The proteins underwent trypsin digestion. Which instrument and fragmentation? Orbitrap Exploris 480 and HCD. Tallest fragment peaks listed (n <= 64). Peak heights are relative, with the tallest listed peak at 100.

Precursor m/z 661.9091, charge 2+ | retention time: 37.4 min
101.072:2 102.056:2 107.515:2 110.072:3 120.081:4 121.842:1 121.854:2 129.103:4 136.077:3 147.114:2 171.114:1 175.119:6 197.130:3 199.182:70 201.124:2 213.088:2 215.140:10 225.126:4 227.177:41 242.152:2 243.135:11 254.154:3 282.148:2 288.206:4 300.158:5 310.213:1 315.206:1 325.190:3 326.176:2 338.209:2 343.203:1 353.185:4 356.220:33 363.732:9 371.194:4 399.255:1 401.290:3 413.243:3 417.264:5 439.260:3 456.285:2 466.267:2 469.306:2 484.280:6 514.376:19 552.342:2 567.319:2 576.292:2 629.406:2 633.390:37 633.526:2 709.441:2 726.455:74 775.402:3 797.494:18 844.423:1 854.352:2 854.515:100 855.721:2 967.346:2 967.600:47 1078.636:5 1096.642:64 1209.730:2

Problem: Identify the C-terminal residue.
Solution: R, arginine.

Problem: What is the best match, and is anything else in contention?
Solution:
* LIELGAPDIIIR 0.99

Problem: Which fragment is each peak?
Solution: 102.056 = E immonium, 171.114 = internal LG, 175.119 = y1, 199.182 = a2, 213.088 = internal PD, 215.140 = internal IE-CO, 225.126 = internal IE-H2O, 227.177 = b2, 242.152 = internal LGA, 243.135 = internal IE, 282.148 = internal ELG-H2O, 288.206 = y2, 300.158 = internal ELG, 326.176 = internal PDI, 338.209 = b3-H2O, 356.220 = b3, 363.732 = y6^2, 371.194 = internal ELGA, 399.255 = y7^2, 401.290 = y3, 413.243 = internal IELG, 439.260 = internal PDII, 469.306 = b4, 514.376 = y4, 552.342 = internal PDIII, 629.406 = y5, 726.455 = y6, 797.494 = y7, 854.515 = y8, 967.600 = y9, 1078.636 = y10-H2O, 1096.642 = y10, 1209.730 = y11

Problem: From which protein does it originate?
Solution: DNA-directed RNA polymerase subunit beta' (rpoC, A0A4P6HIE3, Solidesulfovibrio carbinolicus), residues 289 to 300.

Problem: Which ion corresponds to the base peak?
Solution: That's y8 at m/z 854.515, in other words the last 8 residues (GAPDIIIR), charge 1+.

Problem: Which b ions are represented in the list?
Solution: b2, b3 and b4.